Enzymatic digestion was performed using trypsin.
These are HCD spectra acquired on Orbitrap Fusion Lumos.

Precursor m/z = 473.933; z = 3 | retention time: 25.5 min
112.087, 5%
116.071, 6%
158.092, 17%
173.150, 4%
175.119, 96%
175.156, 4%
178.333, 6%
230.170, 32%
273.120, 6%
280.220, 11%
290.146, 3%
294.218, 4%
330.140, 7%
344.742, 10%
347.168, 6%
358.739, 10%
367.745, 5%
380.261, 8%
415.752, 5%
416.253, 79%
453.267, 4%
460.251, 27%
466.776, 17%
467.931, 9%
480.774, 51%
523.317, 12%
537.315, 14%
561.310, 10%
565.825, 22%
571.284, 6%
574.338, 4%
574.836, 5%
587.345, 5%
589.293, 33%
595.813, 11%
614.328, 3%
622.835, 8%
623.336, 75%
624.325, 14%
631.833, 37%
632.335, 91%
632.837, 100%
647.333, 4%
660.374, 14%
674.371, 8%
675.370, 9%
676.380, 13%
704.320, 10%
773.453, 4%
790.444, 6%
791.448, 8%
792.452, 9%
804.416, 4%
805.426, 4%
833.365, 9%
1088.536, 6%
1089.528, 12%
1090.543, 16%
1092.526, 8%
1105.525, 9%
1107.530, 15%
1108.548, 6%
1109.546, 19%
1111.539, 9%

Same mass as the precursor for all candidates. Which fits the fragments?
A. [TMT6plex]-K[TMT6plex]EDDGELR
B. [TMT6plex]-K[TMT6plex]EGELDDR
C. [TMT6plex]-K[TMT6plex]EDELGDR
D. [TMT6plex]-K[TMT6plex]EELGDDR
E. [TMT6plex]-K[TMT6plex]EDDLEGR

The answer is C.

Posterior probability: 0.99
Annotated peaks: [(175.119, "y1+"), (290.146, "y2+"), (347.168, "y3+"), (460.251, "y4+"), (589.293, "y5+"), (704.320, "y6+"), (833.365, "y7+"), (294.218, "b1++"), (358.739, "b2++"), (416.253, "b3++"), (480.774, "b4++"), (537.315, "b5++"), (565.825, "b6++"), (623.336, "b7++"), (158.092, "y1-NH3+"), (273.120, "y2-NH3+"), (330.140, "y3-NH3+"), (571.284, "y5-H2O+"), (614.328, "b7-H2O++"), (467.931, "p-H2O+++"), (112.087, "Imm-R-NH3"), (230.170, "cleaved tag")]